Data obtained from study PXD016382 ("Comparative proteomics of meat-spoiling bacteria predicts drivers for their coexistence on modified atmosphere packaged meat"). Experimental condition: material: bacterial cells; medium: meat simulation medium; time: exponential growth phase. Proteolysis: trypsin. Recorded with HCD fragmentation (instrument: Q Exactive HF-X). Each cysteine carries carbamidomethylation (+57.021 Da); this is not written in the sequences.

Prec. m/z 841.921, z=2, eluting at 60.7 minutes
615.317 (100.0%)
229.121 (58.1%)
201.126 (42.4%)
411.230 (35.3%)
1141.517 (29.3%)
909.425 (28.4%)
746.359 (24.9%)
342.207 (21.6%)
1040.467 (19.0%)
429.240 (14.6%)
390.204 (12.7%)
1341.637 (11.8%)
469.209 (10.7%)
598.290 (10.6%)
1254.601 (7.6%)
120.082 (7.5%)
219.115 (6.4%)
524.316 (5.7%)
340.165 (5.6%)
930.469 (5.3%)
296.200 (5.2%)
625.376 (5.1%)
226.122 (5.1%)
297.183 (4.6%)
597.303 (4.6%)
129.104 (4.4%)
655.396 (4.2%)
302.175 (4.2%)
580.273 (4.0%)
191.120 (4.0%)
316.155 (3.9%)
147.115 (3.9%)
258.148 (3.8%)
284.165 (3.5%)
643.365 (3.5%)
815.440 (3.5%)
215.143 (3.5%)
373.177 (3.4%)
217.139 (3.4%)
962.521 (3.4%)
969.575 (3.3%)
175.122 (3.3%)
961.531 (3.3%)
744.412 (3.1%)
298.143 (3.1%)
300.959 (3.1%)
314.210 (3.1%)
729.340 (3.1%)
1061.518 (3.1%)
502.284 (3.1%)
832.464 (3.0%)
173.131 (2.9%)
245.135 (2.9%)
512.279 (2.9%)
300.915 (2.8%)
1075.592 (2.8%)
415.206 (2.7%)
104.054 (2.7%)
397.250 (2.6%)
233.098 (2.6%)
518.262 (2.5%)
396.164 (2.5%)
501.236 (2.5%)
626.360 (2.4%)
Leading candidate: DLLSLTMYMPQNEK, probability 99%
Theoretical neutral mass: 1681.8055 Da; Cleavages seen: 11 of 13; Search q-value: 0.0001; Organism: Carnobacterium maltaromaticum; Measured neutral mass: 1681.827 Da; Stretches of unproven order: D1-L2, N12-E13
Annotation: 147.115 is y1; 390.204 is y3; 518.262 is y4; 615.317 is y5; 746.359 is y6; 909.425 is y7; 1040.467 is y8; 1141.517 is y9; 1254.601 is y10; 1341.637 is y11; 229.121 is b2; 342.207 is b3; 429.240 is b4; 129.104 is y1-18; 258.148 is y2-18; 373.177 is y3-17; 501.236 is y4-17; 597.303 is y5-18; 598.290 is y5-17; 411.230 is b4-18; 524.316 is b5-18; 201.126 is a2; 314.210 is a3; 215.143 is int(LT); 226.122 is int(PQ); 233.098 is int(TM); 284.165 is int(SLT-18); 302.175 is int(SLT); 340.165 is int(PQN); 396.164 is int(TMY); 469.209 is int(PQNE); 104.054 is imm(M)